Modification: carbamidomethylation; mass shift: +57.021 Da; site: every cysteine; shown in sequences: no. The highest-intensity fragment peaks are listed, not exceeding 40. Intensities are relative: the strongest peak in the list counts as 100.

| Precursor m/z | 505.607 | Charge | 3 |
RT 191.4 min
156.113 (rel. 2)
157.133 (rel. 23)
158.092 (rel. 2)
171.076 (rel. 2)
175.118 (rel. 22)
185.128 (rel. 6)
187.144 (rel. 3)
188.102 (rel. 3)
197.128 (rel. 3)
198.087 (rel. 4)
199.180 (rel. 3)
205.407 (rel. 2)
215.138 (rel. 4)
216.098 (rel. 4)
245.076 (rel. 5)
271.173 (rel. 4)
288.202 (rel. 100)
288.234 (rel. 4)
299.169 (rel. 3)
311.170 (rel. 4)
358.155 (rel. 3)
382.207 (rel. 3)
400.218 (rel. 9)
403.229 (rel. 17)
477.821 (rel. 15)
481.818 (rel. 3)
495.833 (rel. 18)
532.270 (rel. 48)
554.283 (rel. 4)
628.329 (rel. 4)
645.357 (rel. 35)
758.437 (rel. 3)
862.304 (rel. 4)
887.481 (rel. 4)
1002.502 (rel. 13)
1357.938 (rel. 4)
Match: ALNTIDELIEDIR (prob. 99%)
PTMs: none | Chemical formula: C65H111N17O24 | Monoisotopic mass: 1513.7988 Da | Bond coverage: 11 of 12 | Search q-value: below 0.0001 | Protein's organism: Pseudomonas aeruginosa | Observed mass: 1513.799 Da
Explained peaks: a2 (157.133), y1-NH3 (158.092), y1 (175.118), b2 (185.128), int(TI-CO) (187.144), int(NT-CO) (188.102), int(TI-H2O) (197.128), int(NT-H2O) (198.087), int(TI) (215.138), int(NT) (216.098), int(DE) (245.076), a3 (271.173), y2 (288.202), b3 (299.169), b4-H2O (382.207), b4 (400.218), y3 (403.229), y4 (532.270), b6 (628.329), y5 (645.357), y6 (758.437), y7 (887.481), y8 (1002.502)

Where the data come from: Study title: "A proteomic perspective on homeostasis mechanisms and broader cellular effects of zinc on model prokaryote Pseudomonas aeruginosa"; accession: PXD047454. The biological source of the sample is Pseudomonas aeruginosa PAO1. Conditions of this sample: material: cells; medium: M9 minimal medium; time: 16 h (mid-log phase). The digesting enzyme was trypsin. Analysis was carried out on Q Exactive.